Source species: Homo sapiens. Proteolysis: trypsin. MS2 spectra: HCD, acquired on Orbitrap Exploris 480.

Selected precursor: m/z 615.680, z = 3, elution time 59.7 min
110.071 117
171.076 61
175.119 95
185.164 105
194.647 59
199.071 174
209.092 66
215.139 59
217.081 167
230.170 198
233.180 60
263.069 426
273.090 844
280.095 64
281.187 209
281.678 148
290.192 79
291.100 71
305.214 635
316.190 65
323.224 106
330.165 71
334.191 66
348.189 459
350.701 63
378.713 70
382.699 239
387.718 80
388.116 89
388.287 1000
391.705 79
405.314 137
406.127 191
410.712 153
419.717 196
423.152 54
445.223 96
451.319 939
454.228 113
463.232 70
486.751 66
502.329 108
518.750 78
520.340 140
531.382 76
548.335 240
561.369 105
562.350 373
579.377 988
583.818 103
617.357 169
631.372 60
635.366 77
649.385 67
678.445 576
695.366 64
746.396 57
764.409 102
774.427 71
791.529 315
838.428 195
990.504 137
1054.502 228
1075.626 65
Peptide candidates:
1. (ac)-TM(ox)DK(tmtpro)SELVQK(tmtpro) (0.99)
Mods: acetylation on the N-terminus, oxidation on M2, a TMTpro tag on K4 and a TMTpro tag on K10; Calculated mass: 1844.0210 Da; Species: Homo sapiens; Order taken from the database: T1-M2
Assigned peaks: 579.377 (y2), 451.319 (y1), 273.090 (b2-H2O), 305.214 (cleaved tag), 678.445 (y3), 263.069 (internal-M(ox)D), 562.350 (y2-NH3), 791.529 (y4), 548.335 (internal-DK(tmtpro)), 1054.502 (b6), 419.717 (b4++), 838.428 (b4), 406.127 (b3), 199.071 (internal-SE-H2O), 617.357 (internal-DK(tmtpro)S-H2O), 217.081 (internal-SE), 410.712 (b4-H2O++), 281.678 (y2-NH3++), 520.340 (internal-K(tmtpro)S), 990.504 (b6-CH4SO), 454.228 (b5-H2O++), 502.329 (internal-K(tmtpro)S-H2O), 561.369 (y2-H2O), 764.409 (internal-DK(tmtpro)SE), 388.116 (b3-H2O), 290.192 (y2++), 518.750 (b6-H2O++), 635.366 (internal-DK(tmtpro)S), 774.427 (b4-CH4SO), 291.100 (b2), 330.165 (internal-SEL), 463.232 (b5++), 649.385 (internal-K(tmtpro)SE), 695.366 (internal-M(ox)DK(tmtpro)), 631.372 (internal-K(tmtpro)SE-H2O)